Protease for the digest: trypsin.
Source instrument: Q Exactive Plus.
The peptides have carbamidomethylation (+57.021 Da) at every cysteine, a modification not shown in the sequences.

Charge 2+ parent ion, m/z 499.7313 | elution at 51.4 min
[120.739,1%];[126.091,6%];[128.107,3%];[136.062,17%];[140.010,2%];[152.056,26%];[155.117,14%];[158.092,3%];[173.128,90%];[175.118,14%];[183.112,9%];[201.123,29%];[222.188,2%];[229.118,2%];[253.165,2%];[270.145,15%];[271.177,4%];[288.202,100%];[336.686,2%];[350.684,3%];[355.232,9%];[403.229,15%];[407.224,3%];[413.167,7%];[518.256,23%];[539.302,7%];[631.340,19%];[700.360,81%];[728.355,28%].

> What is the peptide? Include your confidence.
1. SLS(ph)LDDIR [near certain, 99%]

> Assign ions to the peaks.
175.12  y1
288.20  y2
403.23  y3
518.26  y4
631.34  y5
201.12  b2
158.09  y1-NH3
271.18  y2-NH3
700.36  y6-H3PO4
350.68  y6-H3PO4++
407.22  y7-H3PO4++
183.11  b2-H2O
270.15  b3-H3PO4
173.13  a2
229.12  int(LD)

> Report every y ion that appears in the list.
y1, y2, y3, y4 and y5.

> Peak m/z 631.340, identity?
The peak at m/z 631.340 is the ion y5, which here means the last 5 residues (LDDIR), charge 1+.

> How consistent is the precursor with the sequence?
m/z calculated: 499.7313. Resulting error: -0.1 ppm.

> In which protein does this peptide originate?
FERM domain-containing protein 6 (FRMD6, Q96NE9), residues 542 to 549.